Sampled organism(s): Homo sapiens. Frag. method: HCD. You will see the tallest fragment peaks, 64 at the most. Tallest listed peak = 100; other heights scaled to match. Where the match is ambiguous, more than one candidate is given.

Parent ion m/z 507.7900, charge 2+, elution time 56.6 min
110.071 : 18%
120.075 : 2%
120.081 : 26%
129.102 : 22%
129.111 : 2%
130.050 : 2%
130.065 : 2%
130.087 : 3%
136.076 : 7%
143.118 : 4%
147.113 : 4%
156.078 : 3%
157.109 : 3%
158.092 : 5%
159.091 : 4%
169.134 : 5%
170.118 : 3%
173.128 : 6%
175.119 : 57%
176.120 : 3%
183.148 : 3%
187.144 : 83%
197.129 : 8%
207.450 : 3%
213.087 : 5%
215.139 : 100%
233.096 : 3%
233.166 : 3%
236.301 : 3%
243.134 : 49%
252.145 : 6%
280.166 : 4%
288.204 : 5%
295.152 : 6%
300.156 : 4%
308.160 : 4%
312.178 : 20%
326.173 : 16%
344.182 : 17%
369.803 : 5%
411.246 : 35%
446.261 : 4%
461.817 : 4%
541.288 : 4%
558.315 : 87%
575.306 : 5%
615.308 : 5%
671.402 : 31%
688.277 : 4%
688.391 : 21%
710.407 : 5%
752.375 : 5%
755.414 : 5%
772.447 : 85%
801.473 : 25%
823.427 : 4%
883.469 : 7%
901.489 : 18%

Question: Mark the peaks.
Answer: 175.119 (y1 +R) | 312.178 (y2 +H) | 411.246 (y3 +V) | 558.315 (y4 +F) | 671.402 (y5 +L) | 772.447 (y6 +T) | 901.489 (y7 +E) | 243.134 (b2 +LE) | 344.182 (b3 +T) | 157.109 (y1-H2O) | 158.092 (y1-NH3) | 295.152 (y2-NH3) | 541.288 (y4-NH3) | 755.414 (y6-NH3) | 326.173 (b3-H2O) | 215.139 (a2) | 110.071 (H immonium) | 120.081 (F immonium) | 176.120 (y1 isotope)

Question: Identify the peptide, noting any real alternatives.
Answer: LETLFVHR
Conf.: confident, 99%